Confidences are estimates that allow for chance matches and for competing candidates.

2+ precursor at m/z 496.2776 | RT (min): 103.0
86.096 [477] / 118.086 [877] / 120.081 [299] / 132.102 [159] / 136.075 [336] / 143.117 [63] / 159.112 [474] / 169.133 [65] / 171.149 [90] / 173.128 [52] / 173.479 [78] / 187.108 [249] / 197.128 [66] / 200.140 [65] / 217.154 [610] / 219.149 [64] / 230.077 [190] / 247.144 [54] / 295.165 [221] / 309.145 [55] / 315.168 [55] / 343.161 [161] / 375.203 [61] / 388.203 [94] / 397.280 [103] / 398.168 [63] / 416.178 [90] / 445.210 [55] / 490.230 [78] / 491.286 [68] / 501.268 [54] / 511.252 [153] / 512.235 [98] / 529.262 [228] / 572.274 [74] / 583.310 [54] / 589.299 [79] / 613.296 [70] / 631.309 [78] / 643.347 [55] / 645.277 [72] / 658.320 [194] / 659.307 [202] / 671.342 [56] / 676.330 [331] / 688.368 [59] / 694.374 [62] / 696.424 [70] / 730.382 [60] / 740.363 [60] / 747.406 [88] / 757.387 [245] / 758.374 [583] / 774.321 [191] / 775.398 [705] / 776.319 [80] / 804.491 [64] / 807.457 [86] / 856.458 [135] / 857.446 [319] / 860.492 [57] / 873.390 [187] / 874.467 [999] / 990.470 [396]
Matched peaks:
y1 118.086
y2 217.154
b2 187.108
b4 416.178
b5 529.262
b6 676.330
b7 775.398
b8 874.467
b4-H2O 398.168
b5-H2O 511.252
b5-NH3 512.235
b6-H2O 658.320
b6-NH3 659.307
b7-H2O 757.387
b7-NH3 758.374
b8-H2O 856.458
b8-NH3 857.446
a2 159.112
a5 501.268
a7 747.406
int. FV-CO 219.149
int. DN 230.077
int. FV 247.144
int. DNL 343.161
int. NLF 375.203
int. DNLF 490.230
imm L/I 86.096
imm F 120.081
Peptide: SVDNLFVVV
Reliability: high, 99%
Precursor mass error: +2.1 ppm
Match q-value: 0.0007
Observed mass: 990.541 Da
Residues whose order the peaks leave open: S1-V2, D3-N4

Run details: In terms of species, the sample is from Homo sapiens. Sample details: run type: fraction series; strain: SK-N-MC expressing HLA-A*02:01; material: cells; health: Ewing sarcoma; treatment: untreated; extract: HLA class I peptides (bb7.2 immunoprecipitation); fraction: 5. Prep note: protease digestion skipped. Instrument for these spectra: Orbitrap Fusion.